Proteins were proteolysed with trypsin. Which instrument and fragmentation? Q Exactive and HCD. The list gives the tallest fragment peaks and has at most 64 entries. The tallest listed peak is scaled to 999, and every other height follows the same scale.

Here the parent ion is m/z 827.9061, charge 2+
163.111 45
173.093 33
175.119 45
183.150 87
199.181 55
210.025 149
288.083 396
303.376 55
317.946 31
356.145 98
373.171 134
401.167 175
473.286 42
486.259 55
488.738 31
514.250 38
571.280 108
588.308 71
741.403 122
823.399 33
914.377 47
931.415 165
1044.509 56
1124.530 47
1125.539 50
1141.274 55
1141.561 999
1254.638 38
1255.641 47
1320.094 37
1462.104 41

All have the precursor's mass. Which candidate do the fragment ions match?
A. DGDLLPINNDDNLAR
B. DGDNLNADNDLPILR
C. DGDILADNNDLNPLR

Choose A, DGDLLPINNDDNLAR. Ion types: b and y; matched: 11 for A, 2 for B and 7 for C.

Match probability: 0.99
Fragment assignments: 175.119: y1; 473.286: y4; 588.308: y5; 931.415: y8; 1044.509: y9; 1141.561: y10; 571.280: y10^2+; 1254.638: y11; 288.083: b3; 401.167: b4; 514.250: b5; 1124.530: y10-NH3; 373.171: a4; 486.259: a5; 1125.539: y10-NH3 iso1; 1255.641: y11 iso1